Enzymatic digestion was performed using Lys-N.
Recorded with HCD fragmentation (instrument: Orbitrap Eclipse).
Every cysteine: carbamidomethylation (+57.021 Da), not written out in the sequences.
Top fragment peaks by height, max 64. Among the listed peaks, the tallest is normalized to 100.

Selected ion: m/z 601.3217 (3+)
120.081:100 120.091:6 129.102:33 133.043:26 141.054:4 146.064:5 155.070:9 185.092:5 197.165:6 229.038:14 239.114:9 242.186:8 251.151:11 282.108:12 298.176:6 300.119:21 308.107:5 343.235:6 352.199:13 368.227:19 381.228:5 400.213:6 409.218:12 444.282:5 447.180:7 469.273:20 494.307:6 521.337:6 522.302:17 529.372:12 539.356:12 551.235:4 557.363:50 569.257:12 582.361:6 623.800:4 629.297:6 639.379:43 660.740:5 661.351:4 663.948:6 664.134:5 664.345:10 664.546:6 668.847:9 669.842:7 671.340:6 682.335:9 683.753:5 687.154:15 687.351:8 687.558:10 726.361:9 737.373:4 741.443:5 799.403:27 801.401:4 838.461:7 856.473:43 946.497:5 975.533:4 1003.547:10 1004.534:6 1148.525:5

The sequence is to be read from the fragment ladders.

From precursor m/z 601.3217 and charge 3+, the neutral mass comes to 1800.943 Da.

y series, C-terminal end first, starting from the mass of water plus a proton (19.018):
y? 368.227: +349.209 = a gap, left open
y? 469.273: +101.046 = T
y? 582.361: +113.088 = L/I
y? 639.379: +57.018 = G
y? 799.403: +160.024 = C(+57.02)
y? 1148.525: +349.122 = a gap, left open
Beyond the last y ion, up to the whole peptide (MH+): 653.43 = a gap, left open

b ions: N-terminus first, starting mass one proton (1.007):
b2 242.186: +241.179 = a mass that would fit K + L/I
b3 343.235: +101.049 = T
b4 444.282: +101.047 = T
b5 557.363: +113.081 = L/I
b7 741.443: +184.080 = a mass that would fit P + S
b8 856.473: +115.030 = D
b9 1003.547: +147.074 = F

From b 557.363, y 1148.525 and the neutral mass: 97.07 = P
From b 741.443, y 1148.525 and the neutral mass: 87.01 = S

These singly charged ions give only part of the sequence: [gap 241.179]TTLPSDFCGLT[gap 349.209]. L = Leu or Ile.

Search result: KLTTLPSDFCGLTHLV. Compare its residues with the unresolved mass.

241.179 = KL (calculated 241.179)
349.209 = HLV (calculated 349.211)
The whole peptide comes to 1800.944 Da, against 1800.943 measured.

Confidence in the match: very strong, 99%
Explained peaks: 368.227 is y3, 469.273 is y4, 582.361 is y5, 639.379 is y6, 799.403 is y7, 400.213 is y7++, 946.497 is y8, 1148.525 is y10, 242.186 is b2, 343.235 is b3, 444.282 is b4, 557.363 is b5, 741.443 is b7, 856.473 is b8, 1003.547 is b9, 539.356 is b5-H2O, 838.461 is b8-H2O, 185.092 is int(PS), 239.114 is int(TH), 251.151 is int(HL), 282.108 is int(PSD-H2O), 298.176 is int(LPS), 300.119 is int(PSD), 308.107 is int(FC), 352.199 is int(LTH), 409.218 is int(GLTH), 120.081 is imm. F, 133.043 is imm. C(cam)